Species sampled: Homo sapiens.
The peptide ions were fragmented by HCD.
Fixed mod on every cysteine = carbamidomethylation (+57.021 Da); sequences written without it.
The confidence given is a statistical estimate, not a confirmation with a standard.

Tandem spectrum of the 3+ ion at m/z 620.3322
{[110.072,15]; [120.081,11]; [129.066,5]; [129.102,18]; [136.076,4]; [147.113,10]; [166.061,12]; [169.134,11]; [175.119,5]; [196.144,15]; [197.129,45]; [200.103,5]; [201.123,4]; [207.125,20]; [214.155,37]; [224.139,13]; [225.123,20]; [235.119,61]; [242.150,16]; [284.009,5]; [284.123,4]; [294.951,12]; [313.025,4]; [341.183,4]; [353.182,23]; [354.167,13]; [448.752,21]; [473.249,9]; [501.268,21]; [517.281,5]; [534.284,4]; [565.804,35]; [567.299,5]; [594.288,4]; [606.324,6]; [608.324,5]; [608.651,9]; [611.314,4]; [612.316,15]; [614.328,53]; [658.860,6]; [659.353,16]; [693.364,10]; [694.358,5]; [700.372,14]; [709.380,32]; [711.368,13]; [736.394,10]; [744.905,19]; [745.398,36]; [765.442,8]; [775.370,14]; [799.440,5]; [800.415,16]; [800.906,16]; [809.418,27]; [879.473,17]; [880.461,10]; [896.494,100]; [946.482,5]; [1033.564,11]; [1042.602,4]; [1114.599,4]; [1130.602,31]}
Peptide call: QLQ[+0.9840]ATSVPHPVSRPLNN, 0.95
Chemical formula: C80H131N25O26
Monoisotopic mass: 1857.9697 Da
Assignments:
imm(H): 110.072
int VP-CO: 169.134
int VP: 197.129
int PH-CO: 207.125
a2+: 214.155
b2-H2O+: 224.139
b2-NH3+: 225.123
int PH: 235.119
b2+: 242.150
b3-H2O+: 353.182
b3-NH3+: 354.167
y8++: 448.752
b9-H2O++: 473.249
y9++: 517.281
y10++: 565.804
y11-H2O++: 606.324
precursor-H2O+++: 614.328
y12++: 658.860
b13-NH3++: 693.364
y6+: 700.372
y13++: 709.380
b7-H2O+: 711.368
y14-NH3++: 736.394
y14++: 744.905
y7+: 799.440
y15-H2O++: 800.415
y15-NH3++: 800.906
y15++: 809.418
y8-NH3+: 879.473
y8+: 896.494
y9+: 1033.564
y10+: 1130.602